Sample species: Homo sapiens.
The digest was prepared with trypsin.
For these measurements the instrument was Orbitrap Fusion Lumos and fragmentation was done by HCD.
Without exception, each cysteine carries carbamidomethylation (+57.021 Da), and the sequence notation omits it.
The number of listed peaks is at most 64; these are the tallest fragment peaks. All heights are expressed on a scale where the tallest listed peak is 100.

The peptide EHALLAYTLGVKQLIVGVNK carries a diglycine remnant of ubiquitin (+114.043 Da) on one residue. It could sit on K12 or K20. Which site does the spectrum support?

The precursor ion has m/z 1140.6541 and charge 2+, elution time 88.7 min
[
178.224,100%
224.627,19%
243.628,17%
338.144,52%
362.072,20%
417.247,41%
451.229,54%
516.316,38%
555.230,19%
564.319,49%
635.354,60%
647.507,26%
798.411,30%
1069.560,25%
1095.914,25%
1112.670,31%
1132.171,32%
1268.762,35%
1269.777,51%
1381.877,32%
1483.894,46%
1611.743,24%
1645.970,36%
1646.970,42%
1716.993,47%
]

The assignment to K12 agrees with y(4) at 417.247 and y(5) at 516.316, while the assignment to K20 does not. The modification lies on K12, hence EHALLAYTLGVK[GG]QLIVGVNK.

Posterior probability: 0.95
What each peak is: 338.144 is b(3), 417.247 is y(4), 451.229 is b(4), 516.316 is y(5), 564.319 is b(5), 635.354 is b(6), 798.411 is b(7), 1069.560 is b(10), 1112.670 is y(9), 1268.762 is y(11), 1381.877 is y(12), 1645.970 is y(14), 1646.970 is y(14) isotope, 1716.993 is y(15)